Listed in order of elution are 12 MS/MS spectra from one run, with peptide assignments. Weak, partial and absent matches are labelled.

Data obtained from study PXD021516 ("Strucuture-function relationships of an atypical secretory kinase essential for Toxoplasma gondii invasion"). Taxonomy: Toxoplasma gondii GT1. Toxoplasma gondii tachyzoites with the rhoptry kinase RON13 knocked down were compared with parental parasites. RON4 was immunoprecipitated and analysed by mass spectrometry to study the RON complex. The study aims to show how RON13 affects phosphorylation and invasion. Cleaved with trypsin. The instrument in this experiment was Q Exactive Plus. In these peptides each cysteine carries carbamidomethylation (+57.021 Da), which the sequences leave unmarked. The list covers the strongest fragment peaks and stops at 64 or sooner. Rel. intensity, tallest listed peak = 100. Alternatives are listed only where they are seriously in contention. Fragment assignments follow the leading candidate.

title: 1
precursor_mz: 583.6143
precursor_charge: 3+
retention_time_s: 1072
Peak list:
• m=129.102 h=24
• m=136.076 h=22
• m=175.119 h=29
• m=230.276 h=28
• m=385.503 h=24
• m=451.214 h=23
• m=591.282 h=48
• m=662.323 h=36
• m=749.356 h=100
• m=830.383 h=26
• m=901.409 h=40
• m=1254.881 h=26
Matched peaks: 175.119: y1+ +R, 591.282: y6+, 662.323: y7+ +A, 749.356: y8+ +S, 830.383: b10+, 901.409: b11+ +A, 451.214: b11++
Best hit: GGDRGAASSAAVSASGSANR
Assignment confidence: strong, 90%
Also possible: none

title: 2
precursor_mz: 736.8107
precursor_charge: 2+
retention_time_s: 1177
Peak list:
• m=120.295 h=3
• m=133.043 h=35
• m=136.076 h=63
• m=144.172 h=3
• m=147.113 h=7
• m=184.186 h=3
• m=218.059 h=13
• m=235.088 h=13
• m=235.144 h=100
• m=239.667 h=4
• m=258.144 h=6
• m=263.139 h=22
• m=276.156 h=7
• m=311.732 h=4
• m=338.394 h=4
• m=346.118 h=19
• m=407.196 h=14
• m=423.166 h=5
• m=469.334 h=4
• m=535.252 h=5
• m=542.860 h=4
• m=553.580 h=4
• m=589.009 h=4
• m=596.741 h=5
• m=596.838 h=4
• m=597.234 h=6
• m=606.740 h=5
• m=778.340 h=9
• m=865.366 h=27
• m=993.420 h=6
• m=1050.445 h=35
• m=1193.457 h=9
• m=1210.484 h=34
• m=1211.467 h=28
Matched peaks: 147.113: y1+ +K, 276.156: y2+ +E, 407.196: y3+ +M, 535.252: y4+ +Q, 778.340: y6+ +NE, 865.366: y7+ +S, 1050.445: y9+ +GQ, 1210.484: y10+ +C, 263.139: b2+ +YV, 423.166: b3+ +C, 258.144: y2-H2O+, 1193.457: y10-NH3+, 596.741: y10-H2O++, 597.234: y10-NH3++, 235.144: a2+, 218.059: int(CG), 346.118: int(CGQ), 133.043: imm(C(cam)), 136.076: imm(Y)
Best hit: YVCGQSNEQMEK
Assignment confidence: very strong, 99%
Also possible: none

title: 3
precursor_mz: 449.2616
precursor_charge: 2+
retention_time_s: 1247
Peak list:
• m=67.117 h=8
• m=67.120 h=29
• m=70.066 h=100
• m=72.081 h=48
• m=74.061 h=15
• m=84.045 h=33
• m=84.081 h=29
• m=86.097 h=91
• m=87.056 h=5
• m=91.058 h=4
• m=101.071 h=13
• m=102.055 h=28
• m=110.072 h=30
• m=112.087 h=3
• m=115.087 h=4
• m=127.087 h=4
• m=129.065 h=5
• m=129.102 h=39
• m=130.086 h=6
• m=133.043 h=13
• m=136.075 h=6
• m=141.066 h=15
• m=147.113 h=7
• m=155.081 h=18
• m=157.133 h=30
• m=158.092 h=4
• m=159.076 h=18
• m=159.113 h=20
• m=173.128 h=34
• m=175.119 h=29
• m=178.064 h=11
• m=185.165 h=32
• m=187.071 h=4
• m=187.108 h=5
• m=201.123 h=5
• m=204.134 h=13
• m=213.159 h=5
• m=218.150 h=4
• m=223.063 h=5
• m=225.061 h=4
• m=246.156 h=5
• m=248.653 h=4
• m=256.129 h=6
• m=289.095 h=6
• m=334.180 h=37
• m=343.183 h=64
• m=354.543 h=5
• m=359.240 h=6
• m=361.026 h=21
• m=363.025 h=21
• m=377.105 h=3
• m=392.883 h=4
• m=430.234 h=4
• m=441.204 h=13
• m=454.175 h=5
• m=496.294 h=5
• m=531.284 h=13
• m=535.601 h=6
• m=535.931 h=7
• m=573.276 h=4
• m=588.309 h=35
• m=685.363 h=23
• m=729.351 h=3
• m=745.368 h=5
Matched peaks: 175.119: y1+ +R, 246.156: y2+ +A, 430.234: y4+ +SP, 531.284: y5+ +T, 588.309: y6+ +G, 685.363: y7+ +P, 343.183: y7++, 213.159: b2+ +LV, 158.092: y1-NH3+, 334.180: y7-H2O++, 185.165: a2+, 127.087: int(PG-CO), 141.066: int(GT-H2O), 155.081: int(PG), 159.076: int(GT), 256.129: int(PGT), 70.066: imm(P), 72.081: imm(V), 74.061: imm(T), 86.097: imm(L/I), 112.087: imm(R-NH3)
Best hit: LVPGTSPAR
Assignment confidence: very strong, 99%
Also possible: none

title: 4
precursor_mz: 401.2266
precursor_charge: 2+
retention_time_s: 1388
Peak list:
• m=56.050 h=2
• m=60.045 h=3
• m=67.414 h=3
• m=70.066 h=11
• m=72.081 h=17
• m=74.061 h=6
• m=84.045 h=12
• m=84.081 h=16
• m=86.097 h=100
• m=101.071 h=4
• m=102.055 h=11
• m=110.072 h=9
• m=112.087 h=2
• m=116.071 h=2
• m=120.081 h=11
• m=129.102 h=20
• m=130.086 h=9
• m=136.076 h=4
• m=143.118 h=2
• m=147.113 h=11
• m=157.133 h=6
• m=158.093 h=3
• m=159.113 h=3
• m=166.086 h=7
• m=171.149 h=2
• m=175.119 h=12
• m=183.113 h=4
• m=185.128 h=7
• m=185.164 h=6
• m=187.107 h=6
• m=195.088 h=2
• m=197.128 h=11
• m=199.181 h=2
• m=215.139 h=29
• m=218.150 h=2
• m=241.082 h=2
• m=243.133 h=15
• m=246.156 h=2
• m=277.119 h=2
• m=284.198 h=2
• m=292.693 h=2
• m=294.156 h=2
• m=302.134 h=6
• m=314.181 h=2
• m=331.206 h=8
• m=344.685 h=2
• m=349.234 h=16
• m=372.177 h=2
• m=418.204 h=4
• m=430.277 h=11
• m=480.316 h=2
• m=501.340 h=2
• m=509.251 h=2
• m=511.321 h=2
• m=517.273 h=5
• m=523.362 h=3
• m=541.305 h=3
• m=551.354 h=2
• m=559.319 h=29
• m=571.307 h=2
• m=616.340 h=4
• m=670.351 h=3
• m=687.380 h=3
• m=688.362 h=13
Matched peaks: 175.119: y1+ +R, 246.156: y2+ +A, 430.277: y4+ +LA, 559.319: y5+ +E, 688.362: y6+ +E, 344.685: y6++, 243.133: b2+ +LE, 372.177: b3+ +E, 158.093: y1-NH3+, 541.305: y5-H2O+, 670.351: y6-H2O+, 215.139: a2+, 157.133: int(LA-CO), 185.128: int(LA), 84.045: imm(E-H2O), 86.097: imm(L/I), 102.055: imm(E), 112.087: imm(R-NH3)
Best hit: LEELAAR
Assignment confidence: strong, 95%
Also possible: none

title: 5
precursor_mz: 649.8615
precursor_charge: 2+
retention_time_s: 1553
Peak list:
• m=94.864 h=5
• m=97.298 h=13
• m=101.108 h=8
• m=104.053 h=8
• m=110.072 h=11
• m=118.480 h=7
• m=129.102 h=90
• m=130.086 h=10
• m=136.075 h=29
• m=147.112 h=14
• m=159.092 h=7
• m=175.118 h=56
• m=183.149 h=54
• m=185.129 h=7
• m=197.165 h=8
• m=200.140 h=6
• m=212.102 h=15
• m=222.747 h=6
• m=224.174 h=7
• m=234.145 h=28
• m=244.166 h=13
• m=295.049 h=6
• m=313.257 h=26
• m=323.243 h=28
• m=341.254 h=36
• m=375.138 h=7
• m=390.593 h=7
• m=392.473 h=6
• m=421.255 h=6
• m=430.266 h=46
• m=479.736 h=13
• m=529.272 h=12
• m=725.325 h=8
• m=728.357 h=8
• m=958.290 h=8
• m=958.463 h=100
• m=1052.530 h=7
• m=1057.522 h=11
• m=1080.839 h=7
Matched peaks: 147.112: y1+ +K, 234.145: y2+ +S, 430.266: y4+ +PV, 958.463: y9+, 479.736: y9++, 1057.522: y10+ +V, 529.272: y10++, 341.254: b3+ +KIV, 129.102: y1-H2O+, 130.086: y1-NH3+, 224.174: b2-H2O+, 323.243: b3-H2O+, 101.108: a1+, 313.257: a3+, 212.102: int(PN), 104.053: imm(M)
Best hit: KIVPNEGMPVSK
Assignment confidence: strong, 90%
Also possible: none

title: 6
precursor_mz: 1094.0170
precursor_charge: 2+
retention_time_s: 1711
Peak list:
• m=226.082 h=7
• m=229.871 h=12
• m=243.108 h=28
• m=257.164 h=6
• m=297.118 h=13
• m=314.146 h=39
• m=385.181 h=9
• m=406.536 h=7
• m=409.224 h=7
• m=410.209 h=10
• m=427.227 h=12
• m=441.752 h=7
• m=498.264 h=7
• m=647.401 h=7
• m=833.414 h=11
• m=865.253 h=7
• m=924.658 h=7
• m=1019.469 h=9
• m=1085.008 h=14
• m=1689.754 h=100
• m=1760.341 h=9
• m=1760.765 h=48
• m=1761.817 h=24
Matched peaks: 833.414: y8+, 1019.469: y10+ +GE, 1689.754: y16+, 243.108: b2+ +QN, 314.146: b3+ +A, 427.227: b4+ +I, 498.264: b5+ +A, 226.082: b2-NH3+, 297.118: b3-NH3+, 409.224: b4-H2O+, 1085.008: parent-H2O++
Best hit: QNAIAPTENTQGEGSGLESQR
Assignment confidence: strong, 90%
Also possible: none

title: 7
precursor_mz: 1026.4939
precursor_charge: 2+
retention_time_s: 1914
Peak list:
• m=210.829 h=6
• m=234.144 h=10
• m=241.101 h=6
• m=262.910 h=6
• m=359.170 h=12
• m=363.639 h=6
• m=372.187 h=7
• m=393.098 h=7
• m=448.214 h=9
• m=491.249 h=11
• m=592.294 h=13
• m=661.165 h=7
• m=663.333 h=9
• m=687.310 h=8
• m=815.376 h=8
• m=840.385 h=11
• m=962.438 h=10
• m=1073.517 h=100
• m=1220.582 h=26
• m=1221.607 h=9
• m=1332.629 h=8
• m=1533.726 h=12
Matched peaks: 234.144: y2+ +SK, 491.249: y5+ +AAD, 592.294: y6+ +T, 663.333: y7+ +A, 1073.517: y12+, 1220.582: y13+ +F, 1533.726: y16+ +NAQ, 448.214: b4+, 359.170: b3-H2O+, 687.310: b7-NH3+, 815.376: b8-NH3+, 962.438: b9-NH3+, 372.187: int(TQAA)
Best hit: FTQAANAQFPANGAATAADSK
Assignment confidence: strong, 90%
Also possible: none

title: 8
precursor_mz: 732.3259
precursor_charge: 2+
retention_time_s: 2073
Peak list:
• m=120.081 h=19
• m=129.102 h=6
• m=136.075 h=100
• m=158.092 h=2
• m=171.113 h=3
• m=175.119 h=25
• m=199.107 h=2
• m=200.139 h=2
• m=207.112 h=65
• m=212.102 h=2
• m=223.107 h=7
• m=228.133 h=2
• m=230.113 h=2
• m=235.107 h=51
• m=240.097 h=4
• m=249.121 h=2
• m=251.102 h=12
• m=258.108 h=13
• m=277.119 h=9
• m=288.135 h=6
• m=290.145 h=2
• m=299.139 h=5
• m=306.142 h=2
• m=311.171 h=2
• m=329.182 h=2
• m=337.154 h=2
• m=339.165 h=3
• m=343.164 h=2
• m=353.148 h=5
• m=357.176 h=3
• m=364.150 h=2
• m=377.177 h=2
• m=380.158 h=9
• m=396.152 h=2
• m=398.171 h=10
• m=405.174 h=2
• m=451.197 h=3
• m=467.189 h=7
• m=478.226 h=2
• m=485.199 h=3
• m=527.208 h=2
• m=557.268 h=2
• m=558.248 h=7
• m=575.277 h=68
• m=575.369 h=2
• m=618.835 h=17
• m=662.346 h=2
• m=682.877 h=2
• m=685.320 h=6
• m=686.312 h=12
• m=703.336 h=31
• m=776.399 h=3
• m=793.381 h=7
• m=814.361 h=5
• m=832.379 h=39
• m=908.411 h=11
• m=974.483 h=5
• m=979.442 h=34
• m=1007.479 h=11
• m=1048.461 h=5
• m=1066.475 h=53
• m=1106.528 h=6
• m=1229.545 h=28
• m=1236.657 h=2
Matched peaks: 175.119: y1+ +R, 290.145: y2+ +D, 377.177: y3+ +S, 478.226: y4+ +T, 575.277: y5+ +P, 703.336: y6+ +Q, 832.379: y7+ +E, 979.442: y8+ +F, 1066.475: y9+ +S, 1229.545: y10+ +Y, 235.107: b2+ +AY, 398.171: b3+ +Y, 485.199: b4+ +S, 158.092: y1-NH3+, 557.268: y5-H2O+, 558.248: y5-NH3+, 685.320: y6-H2O+, 686.312: y6-NH3+, 343.164: y6-H2O++, 814.361: y7-H2O+, 1048.461: y9-H2O+, 380.158: b3-H2O+, 467.189: b4-H2O+, 207.112: a2+, 171.113: int(PT-CO), 199.107: int(PT), 223.107: int(YS-CO), 230.113: int(EQ-CO), 240.097: int(EQ-H2O), 249.121: int(FE-CO), 251.102: int(YS), 258.108: int(EQ), 277.119: int(FE), 364.150: int(SFE), 405.174: int(FEQ), 120.081: imm(F), 136.075: imm(Y)
Best hit: AYYSFEQPTSDR
Assignment confidence: very strong, 99%
Also possible: none

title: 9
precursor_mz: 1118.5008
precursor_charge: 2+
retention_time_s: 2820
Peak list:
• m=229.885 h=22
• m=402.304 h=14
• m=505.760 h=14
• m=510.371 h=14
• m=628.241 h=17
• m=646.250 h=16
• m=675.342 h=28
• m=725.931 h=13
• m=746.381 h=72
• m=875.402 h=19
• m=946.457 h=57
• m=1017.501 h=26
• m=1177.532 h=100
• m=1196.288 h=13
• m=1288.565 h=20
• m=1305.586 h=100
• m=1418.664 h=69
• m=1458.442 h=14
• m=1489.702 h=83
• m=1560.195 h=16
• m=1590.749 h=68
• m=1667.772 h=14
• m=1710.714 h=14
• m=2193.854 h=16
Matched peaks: 675.342: y7+, 746.381: y8+ +A, 946.457: y10+ +AE, 1017.501: y11+ +A, 1177.532: y12+ +C, 1305.586: y13+ +Q, 1418.664: y14+ +L, 1489.702: y15+ +A, 1590.749: y16+ +T, 646.250: b6+, 1288.565: y13-NH3+, 628.241: b6-H2O+
Best hit: TDGEGWTALQCAAEAGSEAGVR
Assignment confidence: strong, 90%
Also possible: none

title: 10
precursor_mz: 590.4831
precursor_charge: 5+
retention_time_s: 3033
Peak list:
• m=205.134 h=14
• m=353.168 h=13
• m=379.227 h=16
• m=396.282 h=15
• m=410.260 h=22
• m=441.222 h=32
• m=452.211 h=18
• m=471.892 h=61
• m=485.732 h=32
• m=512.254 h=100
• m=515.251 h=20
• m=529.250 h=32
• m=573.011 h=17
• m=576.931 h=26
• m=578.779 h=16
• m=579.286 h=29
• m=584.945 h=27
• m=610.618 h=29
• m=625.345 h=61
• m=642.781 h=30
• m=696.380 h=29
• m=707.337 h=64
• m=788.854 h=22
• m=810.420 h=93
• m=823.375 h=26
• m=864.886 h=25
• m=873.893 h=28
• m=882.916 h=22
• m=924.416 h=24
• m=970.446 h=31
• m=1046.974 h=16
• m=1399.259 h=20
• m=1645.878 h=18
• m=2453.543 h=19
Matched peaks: 441.222: y3+ +HER, 512.254: y4+ +A, 625.345: y5+ +L, 696.380: y6+ +A, 810.420: y7+ +N, 970.446: y8+ +C, 485.732: y8++, 529.250: b10++, 353.168: b10+++, 578.779: b11++ +V, 707.337: b13++ +QE, 471.892: b13+++, 788.854: b14++ +Y, 882.916: b16++ +ST, 452.211: b9-NH3++, 823.375: b15-H2O++, 873.893: b16-H2O++, 924.416: b17-H2O++
Best hit: HRGPDSNGVHVQEYSTTLCNALAHER
Assignment confidence: strong, 90%
Also possible: none

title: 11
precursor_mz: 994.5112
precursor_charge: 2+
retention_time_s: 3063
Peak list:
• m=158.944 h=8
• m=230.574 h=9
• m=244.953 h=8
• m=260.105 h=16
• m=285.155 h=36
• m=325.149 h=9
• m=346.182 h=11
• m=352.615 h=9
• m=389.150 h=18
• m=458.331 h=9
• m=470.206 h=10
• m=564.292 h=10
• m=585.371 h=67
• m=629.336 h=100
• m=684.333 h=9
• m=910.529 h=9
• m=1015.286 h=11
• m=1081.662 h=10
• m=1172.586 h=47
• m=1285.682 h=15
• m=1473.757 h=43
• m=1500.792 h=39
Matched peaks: 346.182: y3+ +NGR, 629.336: y6+ +PSV, 1172.586: y11+, 1285.682: y12+ +L, 1473.757: y14+ +TS, 285.155: b3+ +GVQ, 260.105: int(QM)
Best hit: GVQMVTSLSDDLLPSVNGR
Assignment confidence: strong, 90%
Also possible: none

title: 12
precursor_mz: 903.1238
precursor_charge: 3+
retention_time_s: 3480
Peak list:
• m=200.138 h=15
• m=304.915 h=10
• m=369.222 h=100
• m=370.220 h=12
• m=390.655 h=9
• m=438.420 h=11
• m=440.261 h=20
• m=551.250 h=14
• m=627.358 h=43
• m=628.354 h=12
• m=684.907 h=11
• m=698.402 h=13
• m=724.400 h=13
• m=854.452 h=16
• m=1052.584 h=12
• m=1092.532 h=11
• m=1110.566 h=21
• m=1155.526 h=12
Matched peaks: 369.222: y3+ +PPR, 440.261: y4+ +A, 724.400: y8+, 1110.566: y11+ +QEE, 1092.532: y11-H2O+, 1155.526: b11-NH3+
Best hit: EAQQESDSLLAALLQQEEAAAAAPPR
Assignment confidence: weak, 60%
Also possible: none